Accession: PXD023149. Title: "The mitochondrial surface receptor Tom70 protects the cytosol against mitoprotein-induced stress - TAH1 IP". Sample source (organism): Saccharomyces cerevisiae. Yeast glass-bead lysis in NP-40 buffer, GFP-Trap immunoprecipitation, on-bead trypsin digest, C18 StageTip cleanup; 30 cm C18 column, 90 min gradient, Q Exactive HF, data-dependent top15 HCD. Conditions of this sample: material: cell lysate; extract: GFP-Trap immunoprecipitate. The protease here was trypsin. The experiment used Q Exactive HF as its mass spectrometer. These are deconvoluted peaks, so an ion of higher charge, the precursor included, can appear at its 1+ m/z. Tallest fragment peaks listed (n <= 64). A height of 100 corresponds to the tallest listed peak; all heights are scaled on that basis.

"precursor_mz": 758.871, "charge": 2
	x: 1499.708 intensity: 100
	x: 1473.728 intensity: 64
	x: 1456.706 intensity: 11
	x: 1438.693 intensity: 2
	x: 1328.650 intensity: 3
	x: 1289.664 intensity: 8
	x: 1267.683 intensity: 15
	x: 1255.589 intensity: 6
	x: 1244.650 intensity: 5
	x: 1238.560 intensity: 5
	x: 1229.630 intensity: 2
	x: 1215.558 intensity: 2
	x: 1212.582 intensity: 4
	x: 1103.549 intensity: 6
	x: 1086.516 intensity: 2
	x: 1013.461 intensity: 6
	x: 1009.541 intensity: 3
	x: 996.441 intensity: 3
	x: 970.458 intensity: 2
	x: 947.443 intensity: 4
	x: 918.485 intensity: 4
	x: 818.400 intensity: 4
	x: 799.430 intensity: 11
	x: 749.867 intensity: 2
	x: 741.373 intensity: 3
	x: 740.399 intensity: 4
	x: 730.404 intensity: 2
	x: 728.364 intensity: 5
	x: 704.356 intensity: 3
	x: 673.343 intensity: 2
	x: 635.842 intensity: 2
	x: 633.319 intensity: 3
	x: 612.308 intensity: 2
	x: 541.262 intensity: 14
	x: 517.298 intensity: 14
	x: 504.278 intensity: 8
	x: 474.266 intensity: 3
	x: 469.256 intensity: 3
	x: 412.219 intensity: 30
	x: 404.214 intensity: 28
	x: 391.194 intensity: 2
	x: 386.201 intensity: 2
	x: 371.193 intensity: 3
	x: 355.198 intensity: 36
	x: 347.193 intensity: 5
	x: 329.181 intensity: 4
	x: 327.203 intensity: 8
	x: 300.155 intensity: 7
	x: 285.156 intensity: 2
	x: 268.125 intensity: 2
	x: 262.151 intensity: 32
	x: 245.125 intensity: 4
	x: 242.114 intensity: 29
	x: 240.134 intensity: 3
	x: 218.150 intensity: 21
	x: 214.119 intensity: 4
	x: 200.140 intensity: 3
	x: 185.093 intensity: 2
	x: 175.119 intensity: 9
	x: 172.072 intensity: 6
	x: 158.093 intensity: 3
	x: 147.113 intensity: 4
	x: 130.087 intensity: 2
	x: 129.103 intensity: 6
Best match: [+43.0058]-QLERENAELESR
Certainty: fairly high
Modified residues: carbamylation on the N-terminus | Molecular formula: C60H101N21O25 | Bonds covered: 11 of 11 | Residues the ladder does not order: none
Peak assignments: 158.093 y1-17, 172.072 b1, 175.119 y1, 245.125 y2-17, 262.151 y2, 285.156 b2, 386.201 a3, 391.194 y3, 504.278 y4, 633.319 y5, 673.343 y11(2+), 704.356 y6, 749.867 precursor-18(2+), 818.400 y7, 947.443 y8, 996.441 b8-17, 1013.461 b8, 1086.516 y9-17, 1103.549 y9, 1215.558 y10-17, 1238.560 b10-17, 1255.589 b10, 1328.650 y11-17